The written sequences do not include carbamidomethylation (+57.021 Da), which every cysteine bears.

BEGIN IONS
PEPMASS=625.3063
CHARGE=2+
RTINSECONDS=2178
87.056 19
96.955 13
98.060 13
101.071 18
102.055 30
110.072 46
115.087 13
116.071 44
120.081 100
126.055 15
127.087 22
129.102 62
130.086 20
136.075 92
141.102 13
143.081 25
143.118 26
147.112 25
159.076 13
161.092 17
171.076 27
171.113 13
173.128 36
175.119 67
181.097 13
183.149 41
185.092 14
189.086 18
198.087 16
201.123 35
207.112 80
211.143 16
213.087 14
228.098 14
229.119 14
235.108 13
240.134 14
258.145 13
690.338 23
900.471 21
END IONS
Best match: SFDPITVEADR
Estimated probability: 90%
Modified residues: none; Chemical formula: C54H84N14O20; Precursor mass error: -0.5 ppm; Intensity explained: 29%; Backbone bonds with an ion: 4 of 10; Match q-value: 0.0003; Order not shown by the fragments: S1-F2, P4-I5, T6-D10
Peaks accounted for: 175.119 -> y1 | 690.338 -> y6 | 900.471 -> y8 | 235.108 -> b2 | 207.112 -> a2 | 102.055 -> E immonium | 120.081 -> F immonium

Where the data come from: Protein digestion was performed with trypsin. The fragments were produced by HCD.